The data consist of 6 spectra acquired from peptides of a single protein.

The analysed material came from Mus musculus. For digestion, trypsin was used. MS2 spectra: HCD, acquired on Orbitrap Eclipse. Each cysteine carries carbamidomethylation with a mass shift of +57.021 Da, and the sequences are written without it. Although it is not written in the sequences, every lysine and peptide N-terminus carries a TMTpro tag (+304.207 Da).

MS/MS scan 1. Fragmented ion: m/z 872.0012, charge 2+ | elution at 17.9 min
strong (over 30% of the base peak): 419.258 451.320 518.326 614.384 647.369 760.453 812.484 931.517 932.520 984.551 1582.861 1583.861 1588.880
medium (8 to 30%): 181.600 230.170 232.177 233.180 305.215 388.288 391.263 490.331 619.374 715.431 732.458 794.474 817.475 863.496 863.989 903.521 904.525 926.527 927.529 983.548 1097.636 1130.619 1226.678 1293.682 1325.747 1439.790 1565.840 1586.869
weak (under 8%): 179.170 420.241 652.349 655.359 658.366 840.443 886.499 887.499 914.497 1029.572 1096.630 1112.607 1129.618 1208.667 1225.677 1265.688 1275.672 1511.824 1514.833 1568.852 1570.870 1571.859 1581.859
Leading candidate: NVEIGNPTYK - very strong, 99%
Interpreted peaks:
- tag ion, 305.215
- a1, 391.263
- b1, 419.258
- y1, 451.320
- a2, 490.331
- b2, 518.326
- y2, 614.384
- a3, 619.374
- b3, 647.369
- y3, 715.431
- a4, 732.458
- b4, 760.453
- y4-H2O, 794.474
- y4, 812.484
- b5, 817.475
- a6, 903.521
- a6 isotope, 904.525
- b6-NH3, 914.497
- y5, 926.527
- b6, 931.517
- b6 isotope, 932.520
- y6, 983.548
- y7, 1096.630
- b8, 1129.618
- y8, 1225.677

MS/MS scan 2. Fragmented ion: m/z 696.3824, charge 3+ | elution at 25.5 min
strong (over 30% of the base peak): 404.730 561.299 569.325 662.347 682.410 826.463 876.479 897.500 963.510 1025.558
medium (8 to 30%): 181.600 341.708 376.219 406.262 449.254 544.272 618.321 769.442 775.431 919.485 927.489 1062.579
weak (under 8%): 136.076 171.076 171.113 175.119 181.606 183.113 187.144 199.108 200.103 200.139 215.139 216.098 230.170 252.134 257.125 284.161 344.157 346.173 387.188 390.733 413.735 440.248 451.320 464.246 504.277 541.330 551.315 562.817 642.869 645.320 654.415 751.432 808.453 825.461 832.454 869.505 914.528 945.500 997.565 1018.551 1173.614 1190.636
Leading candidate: TYLSGAQVSTITPTSTR - very strong, 99%
Interpreted peaks:
- immonium Y, 136.076
- TP-CO internal, 171.113
- y1, 175.119
- TI-CO internal, 187.144
- TP internal, 199.108
- AQ internal, 200.103
- TI internal, 215.139
- SGA internal, 216.098
- GAQ internal, 257.125
- SGAQ internal, 344.157
- y3-NH3, 346.173
- TPTS internal, 387.188
- b1, 406.262
- y4, 464.246
- a2, 541.330
- y5-NH3, 544.272
- b2-H2O, 551.315
- y5, 561.299
- b2, 569.325
- y6-NH3, 645.320
- a3, 654.415
- y6, 662.347
- b3, 682.410
- b4-H2O, 751.432
- b4, 769.442
- y7, 775.431
- b5-H2O, 808.453
- b5, 826.463
- a6, 869.505
- y8, 876.479
- b6, 897.500
- y9-H2O, 945.500
- y9, 963.510
- a7, 997.565
- b7, 1025.558
- y10, 1062.579
- y11-NH3, 1173.614
- y11, 1190.636

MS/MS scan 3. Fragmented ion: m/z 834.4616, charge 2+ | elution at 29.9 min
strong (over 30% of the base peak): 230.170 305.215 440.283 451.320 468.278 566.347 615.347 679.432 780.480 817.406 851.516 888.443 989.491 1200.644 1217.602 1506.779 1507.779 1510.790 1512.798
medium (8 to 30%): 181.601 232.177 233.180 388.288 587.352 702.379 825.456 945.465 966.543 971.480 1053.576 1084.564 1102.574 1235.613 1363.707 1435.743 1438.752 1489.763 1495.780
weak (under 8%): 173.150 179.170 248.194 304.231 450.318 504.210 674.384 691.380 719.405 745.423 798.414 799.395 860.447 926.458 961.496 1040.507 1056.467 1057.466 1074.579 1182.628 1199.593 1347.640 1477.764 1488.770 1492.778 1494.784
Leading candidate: YFSDATLDK - very strong, 99%
Interpreted peaks:
- tag ion, 305.215
- a1, 440.283
- y1, 451.320
- b1, 468.278
- y2, 566.347
- a2, 587.352
- b2, 615.347
- a3, 674.384
- y3, 679.432
- b3, 702.379
- y4, 780.480
- b4-H2O, 799.395
- b4, 817.406
- parent-H2O^2, 825.456
- y5, 851.516
- a5, 860.447
- b5, 888.443
- a6, 961.496
- y6, 966.543
- b6-H2O, 971.480
- b6, 989.491
- y7, 1053.576
- a7, 1074.579
- b7-H2O, 1084.564
- b7, 1102.574
- y8-H2O, 1182.628
- b8-H2O, 1199.593
- y8, 1200.644
- b8, 1217.602

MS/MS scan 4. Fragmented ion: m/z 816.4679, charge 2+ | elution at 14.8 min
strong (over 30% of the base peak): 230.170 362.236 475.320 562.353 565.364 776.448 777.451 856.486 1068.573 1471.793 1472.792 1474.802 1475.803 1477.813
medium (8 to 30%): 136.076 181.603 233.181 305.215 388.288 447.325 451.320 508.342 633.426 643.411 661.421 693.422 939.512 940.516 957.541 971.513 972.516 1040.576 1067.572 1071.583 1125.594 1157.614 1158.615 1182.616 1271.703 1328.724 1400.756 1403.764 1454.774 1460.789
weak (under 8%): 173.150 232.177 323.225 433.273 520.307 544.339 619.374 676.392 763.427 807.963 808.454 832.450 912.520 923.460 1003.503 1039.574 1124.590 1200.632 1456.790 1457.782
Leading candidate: GISVDYQGGK - very strong, 99%
Interpreted peaks:
- immonium Y, 136.076
- tag ion, 305.215
- b1, 362.236
- a2, 447.325
- y1, 451.320
- b2, 475.320
- y2, 508.342
- b3-H2O, 544.339
- b3, 562.353
- y3, 565.364
- a4, 633.426
- b4-H2O, 643.411
- b4, 661.421
- y4-NH3, 676.392
- y4, 693.422
- b5, 776.448
- b5 isotope, 777.451
- y5, 856.486
- b6, 939.512
- y6, 971.513
- y6 isotope, 972.516
- a7, 1039.574
- b7, 1067.572
- b8, 1124.590
- y8, 1157.614

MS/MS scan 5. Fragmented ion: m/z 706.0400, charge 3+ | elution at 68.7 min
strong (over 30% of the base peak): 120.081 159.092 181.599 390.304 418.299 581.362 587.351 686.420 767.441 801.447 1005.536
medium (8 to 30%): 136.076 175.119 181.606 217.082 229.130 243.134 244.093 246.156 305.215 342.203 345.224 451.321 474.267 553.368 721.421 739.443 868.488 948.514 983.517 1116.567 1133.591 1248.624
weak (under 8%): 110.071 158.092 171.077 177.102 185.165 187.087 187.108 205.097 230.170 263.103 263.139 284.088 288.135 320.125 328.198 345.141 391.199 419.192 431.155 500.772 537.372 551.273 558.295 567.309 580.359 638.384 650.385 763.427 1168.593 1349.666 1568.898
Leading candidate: IYWTDQGFDVIEVAR - very strong, 99%
Interpreted peaks:
- immonium F, 120.081
- immonium Y, 136.076
- y1-NH3, 158.092
- immonium W, 159.092
- y1, 175.119
- GF-CO internal, 177.102
- GF internal, 205.097
- TD internal, 217.082
- y2-NH3, 229.130
- IE internal, 243.134
- DQ internal, 244.093
- y2, 246.156
- FD internal, 263.103
- WT internal, 288.135
- tag ion, 305.215
- GFD internal, 320.125
- y3-NH3, 328.198
- VIE internal, 342.203
- TDQ internal, 345.141
- y3, 345.224
- a1, 390.304
- b1, 418.299
- GFDV internal, 419.192
- y4, 474.267
- a2, 553.368
- y10-H2O^2, 558.295
- b2, 581.362
- y5, 587.351
- y6, 686.420
- a3, 739.443
- b3, 767.441
- y7, 801.447
- b4, 868.488
- y8, 948.514
- b5, 983.517
- y9, 1005.536
- y10-NH3, 1116.567
- y10, 1133.591
- b7, 1168.593
- y11, 1248.624
- y12, 1349.666

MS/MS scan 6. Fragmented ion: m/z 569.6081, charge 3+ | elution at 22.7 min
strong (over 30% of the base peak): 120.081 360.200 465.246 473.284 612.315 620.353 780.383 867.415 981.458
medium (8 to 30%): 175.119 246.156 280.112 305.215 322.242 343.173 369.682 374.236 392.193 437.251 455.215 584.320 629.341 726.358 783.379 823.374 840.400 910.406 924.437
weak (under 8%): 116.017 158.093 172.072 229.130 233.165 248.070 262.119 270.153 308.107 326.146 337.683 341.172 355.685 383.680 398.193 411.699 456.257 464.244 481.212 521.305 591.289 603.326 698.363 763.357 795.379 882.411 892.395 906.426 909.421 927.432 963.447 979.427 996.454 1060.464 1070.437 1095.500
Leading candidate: CFNGGSCFLNAR - very strong, 99%
Interpreted peaks:
- immonium F, 120.081
- y1-NH3, 158.093
- NG internal, 172.072
- y1, 175.119
- y2-NH3, 229.130
- y2, 246.156
- SC internal, 248.070
- FN internal, 262.119
- CF-CO internal, 280.112
- tag ion, 305.215
- CF internal, 308.107
- y3-NH3, 343.173
- y3, 360.200
- a1, 437.251
- y4-NH3, 456.257
- b1, 465.246
- y4, 473.284
- a2, 584.320
- y5-NH3, 603.326
- b2, 612.315
- y5, 620.353
- a3, 698.363
- b3, 726.358
- y6-NH3, 763.357
- y6, 780.383
- b4, 783.379
- b5-NH3, 823.374
- b5, 840.400
- y7, 867.415
- y8-H2O, 906.426
- b6-H2O, 909.421
- b6-NH3, 910.406
- y8, 924.437
- b6, 927.432
- y9-H2O, 963.447
- y9, 981.458
- b7-NH3, 1070.437
- y10, 1095.500

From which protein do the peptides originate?
Prolow-density lipoprotein receptor-related protein 1 (Lrp1, Q91ZX7).